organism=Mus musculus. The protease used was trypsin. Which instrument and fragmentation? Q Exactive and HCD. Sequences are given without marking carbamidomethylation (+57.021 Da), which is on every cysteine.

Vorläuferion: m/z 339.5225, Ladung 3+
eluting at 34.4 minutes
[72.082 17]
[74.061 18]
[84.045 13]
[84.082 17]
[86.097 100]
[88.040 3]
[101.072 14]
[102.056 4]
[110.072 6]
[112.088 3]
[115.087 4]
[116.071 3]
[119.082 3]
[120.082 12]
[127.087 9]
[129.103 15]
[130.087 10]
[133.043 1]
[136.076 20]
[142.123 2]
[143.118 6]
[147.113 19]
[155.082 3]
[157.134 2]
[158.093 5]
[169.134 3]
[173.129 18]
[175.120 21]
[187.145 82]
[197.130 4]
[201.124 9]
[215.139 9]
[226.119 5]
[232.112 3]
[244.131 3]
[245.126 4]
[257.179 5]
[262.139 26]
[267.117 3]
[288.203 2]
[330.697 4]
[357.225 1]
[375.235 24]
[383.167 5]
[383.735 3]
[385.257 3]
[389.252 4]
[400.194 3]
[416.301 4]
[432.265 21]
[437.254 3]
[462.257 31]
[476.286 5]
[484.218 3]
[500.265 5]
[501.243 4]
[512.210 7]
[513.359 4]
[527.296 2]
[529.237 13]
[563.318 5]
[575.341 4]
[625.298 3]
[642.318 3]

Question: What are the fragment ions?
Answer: 175.12 = y(1) +R; 375.24 = y(3) +LS; 400.19 = b(3) +QRD; 529.24 = b(4) +E; 642.32 = b(5) +L; 158.09 = y(1)-NH3; 245.13 = y(2)-NH3; 357.23 = y(3)-H2O; 383.17 = b(3)-NH3; 512.21 = b(4)-NH3; 625.30 = b(5)-NH3; 101.07 = a(1); 501.24 = a(4); 84.05 = imm. E-H2O; 86.10 = imm. L/I; 88.04 = imm. D; 102.06 = imm. E; 112.09 = imm. R-NH3

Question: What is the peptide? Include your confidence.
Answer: QRDELLSR, probability 0.99

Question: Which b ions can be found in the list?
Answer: b3, b4 and b5.

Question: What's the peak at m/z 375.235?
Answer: It is y(3) at m/z 375.235: the last 3 residues (LSR), charge 1+.

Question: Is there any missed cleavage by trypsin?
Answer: Number missed: 1, directly after R2.

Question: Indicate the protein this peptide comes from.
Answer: Golgi SNAP receptor complex member 2 (Gosr2, O35166), residues 100 to 107.